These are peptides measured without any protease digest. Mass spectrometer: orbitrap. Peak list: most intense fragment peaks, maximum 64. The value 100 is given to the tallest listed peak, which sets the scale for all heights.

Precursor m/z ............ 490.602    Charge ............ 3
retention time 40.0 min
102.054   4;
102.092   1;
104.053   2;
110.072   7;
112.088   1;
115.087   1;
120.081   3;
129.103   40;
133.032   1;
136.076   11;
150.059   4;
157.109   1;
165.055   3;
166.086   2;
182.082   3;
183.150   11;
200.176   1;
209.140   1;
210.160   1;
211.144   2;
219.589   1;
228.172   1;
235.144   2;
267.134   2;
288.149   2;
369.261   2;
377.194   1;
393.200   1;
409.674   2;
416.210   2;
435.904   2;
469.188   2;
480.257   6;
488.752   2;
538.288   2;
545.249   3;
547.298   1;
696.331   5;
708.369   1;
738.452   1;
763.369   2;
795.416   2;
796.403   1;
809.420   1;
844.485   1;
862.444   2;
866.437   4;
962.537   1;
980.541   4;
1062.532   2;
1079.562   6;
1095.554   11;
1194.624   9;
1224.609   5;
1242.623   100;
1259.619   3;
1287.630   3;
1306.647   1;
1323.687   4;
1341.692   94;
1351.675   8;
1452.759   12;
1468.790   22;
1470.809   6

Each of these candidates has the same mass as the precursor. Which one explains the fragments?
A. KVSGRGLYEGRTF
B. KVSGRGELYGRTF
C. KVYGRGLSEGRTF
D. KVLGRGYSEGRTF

The answer is C.

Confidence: 99%
Explained peaks: y1 = 166.09, y2 = 267.13, y4 = 480.26, y6 = 696.33, y7 = 809.42, y8 = 866.44, y10 = 1079.56, y11 = 1242.62, y12 = 1341.69, b2 = 228.17, y10-17 = 1062.53, y11-18 = 1224.61, y12-18 = 1323.69, b2-18 = 210.16, b2-17 = 211.14, a2 = 200.18, internal YGR = 377.19, immonium E = 102.05, immonium R-17 = 112.09, immonium F = 120.08, immonium Y = 136.08